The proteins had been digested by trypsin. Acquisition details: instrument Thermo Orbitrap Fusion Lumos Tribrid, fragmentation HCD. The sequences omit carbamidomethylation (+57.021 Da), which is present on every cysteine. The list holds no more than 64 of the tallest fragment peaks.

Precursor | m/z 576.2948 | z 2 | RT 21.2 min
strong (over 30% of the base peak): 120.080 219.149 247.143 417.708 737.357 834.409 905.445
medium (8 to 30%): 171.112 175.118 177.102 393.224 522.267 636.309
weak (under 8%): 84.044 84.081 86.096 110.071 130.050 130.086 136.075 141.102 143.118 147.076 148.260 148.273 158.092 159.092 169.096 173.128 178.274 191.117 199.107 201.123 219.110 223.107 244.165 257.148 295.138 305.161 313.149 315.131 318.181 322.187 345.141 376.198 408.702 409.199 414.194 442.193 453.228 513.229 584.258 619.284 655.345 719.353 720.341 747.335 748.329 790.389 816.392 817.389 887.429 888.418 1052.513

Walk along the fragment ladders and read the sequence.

With m/z 576.2948 and charge 2+, the precursor has a neutral mass of 1150.575 Da.

Reading from the C-terminal end, the y series starts at water plus a proton (19.018):
y1 175.118: +156.100 = R
y2 322.187: +147.069 = F
y3 393.224: +71.037 = A
y4 522.267: +129.043 = E
y5 636.309: +114.042 = N
y6 737.357: +101.048 = T
y7 834.409: +97.052 = P
y8 905.445: +71.036 = A
y9 1052.513: +147.068 = F
MH+ exceeds the last y ion by 99.07, corresponding to V

b ions read from the N-terminal end; the starting point is a proton (1.007):
b2 247.143: +246.136 = a gap consistent with F + V
b3 318.181: +71.038 = A

For the matched peptide, VFAPTNEAFR, the calculated mass is 1150.577 Da.

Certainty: 99%
Fragment ions: imm(E-H2O) at 84.044, imm(F) at 120.080, internal AP-CO at 141.102, y1-NH3 at 158.092, internal AP at 169.096, internal PT-CO at 171.112, y1 at 175.118, internal FA-CO at 191.117, internal PT at 199.107, internal FA at 219.110, a2 at 219.149, b2 at 247.143, internal PTN-H2O at 295.138, y2-NH3 at 305.161, internal PTN at 313.149, internal NEA at 315.131, b3 at 318.181, y2 at 322.187, internal TNE at 345.141, y3-NH3 at 376.198, y3 at 393.224, y7-H2O++ at 408.702, y7-NH3++ at 409.199, y7++ at 417.708, internal PTNE at 442.193, y8++ at 453.228, internal PTNEA at 513.229, y4 at 522.267, y5-NH3 at 619.284, y5 at 636.309, y6-H2O at 719.353, y6 at 737.357, y7-H2O at 816.392, y7-NH3 at 817.389, y7 at 834.409, y8-H2O at 887.429, y8-NH3 at 888.418, y8 at 905.445, y9 at 1052.513